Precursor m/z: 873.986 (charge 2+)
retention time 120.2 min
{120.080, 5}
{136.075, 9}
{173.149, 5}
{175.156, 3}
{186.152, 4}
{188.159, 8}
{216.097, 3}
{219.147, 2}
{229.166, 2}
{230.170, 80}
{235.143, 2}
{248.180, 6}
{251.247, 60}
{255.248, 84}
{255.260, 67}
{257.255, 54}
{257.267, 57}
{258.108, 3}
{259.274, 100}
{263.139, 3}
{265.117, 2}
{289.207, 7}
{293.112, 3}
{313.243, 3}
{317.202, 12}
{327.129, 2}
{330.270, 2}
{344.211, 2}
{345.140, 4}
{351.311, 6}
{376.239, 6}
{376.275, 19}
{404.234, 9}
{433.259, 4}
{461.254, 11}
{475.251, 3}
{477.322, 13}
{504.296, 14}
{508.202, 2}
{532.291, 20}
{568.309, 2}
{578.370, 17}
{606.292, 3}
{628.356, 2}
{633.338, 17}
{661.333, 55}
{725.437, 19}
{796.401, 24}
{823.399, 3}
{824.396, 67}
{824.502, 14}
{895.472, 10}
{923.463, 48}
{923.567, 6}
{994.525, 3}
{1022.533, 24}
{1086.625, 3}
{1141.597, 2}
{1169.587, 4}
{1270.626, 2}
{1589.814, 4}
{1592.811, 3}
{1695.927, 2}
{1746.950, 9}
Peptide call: [+229.1629]-SSGAEYVVFTTK[+229.1629] (prob. 0.99)
Mods: a TMT 6/10/11-plex tag on the N-terminus and a TMT 6/10/11-plex tag on K12; Molecular formula: C74[13C]8H129N15[15N]2O24; Calculated mass: 1745.9605 Da; Cleavages seen: 11 of 11; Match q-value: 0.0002; Protein match: alpha-L-fucosidase (MGAL_10B023659, A0A8B6H9T5); Protein's organism: Mytilus galloprovincialis
Ions assigned: imm F 120.08; imm Y 136.08; internal-SGA 216.10; intact tag 230.17; internal-GAE 258.11; a1 289.21; b1 317.20; internal-SGAE 345.14; a2 376.24; y1 376.28; b2 404.23; a3 433.26; b3 461.25; y2 477.32; a4 504.30; b4 532.29; y3 578.37; a5 633.34; b5 661.33; y4 725.44; a6 796.40; b6 824.40; y5 824.50; a7 895.47; b7 923.46; y6 923.57; b8 1022.53

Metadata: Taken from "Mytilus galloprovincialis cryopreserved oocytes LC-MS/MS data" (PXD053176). Species of origin: Mytilus galloprovincialis. Sample conditions: material: oocytes; multiplexed conditions: seawater control, DMSO 1.5 M, ethylene glycol 1.5 M, each cryoprotectant with flash freezing or monitored slow freezing; fraction: 5. Proteolysis: trypsin. Measurements were performed with LTQ Orbitrap Elite as the instrument.